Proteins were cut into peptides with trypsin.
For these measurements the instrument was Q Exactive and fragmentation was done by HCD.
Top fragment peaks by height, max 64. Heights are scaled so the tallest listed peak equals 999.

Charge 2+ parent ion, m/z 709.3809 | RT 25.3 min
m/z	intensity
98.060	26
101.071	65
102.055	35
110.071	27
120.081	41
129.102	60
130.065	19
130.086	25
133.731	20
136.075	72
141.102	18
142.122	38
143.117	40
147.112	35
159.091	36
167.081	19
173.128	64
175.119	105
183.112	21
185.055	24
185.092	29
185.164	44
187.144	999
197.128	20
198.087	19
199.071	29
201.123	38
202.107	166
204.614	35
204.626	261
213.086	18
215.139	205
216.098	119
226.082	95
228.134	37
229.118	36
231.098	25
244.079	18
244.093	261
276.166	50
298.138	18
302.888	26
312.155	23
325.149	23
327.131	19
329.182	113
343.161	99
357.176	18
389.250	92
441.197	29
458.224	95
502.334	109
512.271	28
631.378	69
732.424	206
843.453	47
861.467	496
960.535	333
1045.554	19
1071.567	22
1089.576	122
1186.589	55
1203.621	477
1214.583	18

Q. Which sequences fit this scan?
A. TINEVETQ[+0.9840]ILTR, probability 99%

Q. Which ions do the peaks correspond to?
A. 102.06 E immonium, 175.12 y1, 187.14 a2, 197.13 b2-H2O, 201.12 int. EV-CO, 213.09 int. ET-H2O, 215.14 b2, 216.10 int. NE-CO, 226.08 int. NE-H2O, 228.13 int. IN, 229.12 int. EV, 231.10 int. ET, 244.09 int. NE, 276.17 y2, 312.16 b3-NH3, 325.15 int. NEV-H2O, 329.18 b3, 343.16 int. NEV, 357.18 int. INE, 389.25 y3, 441.20 b4-NH3, 458.22 b4, 502.33 y4, 631.38 y5, 732.42 y6, 843.45 y7-H2O, 861.47 y7, 960.54 y8, 1071.57 y9-H2O, 1089.58 y9, 1186.59 y10-NH3, 1203.62 y10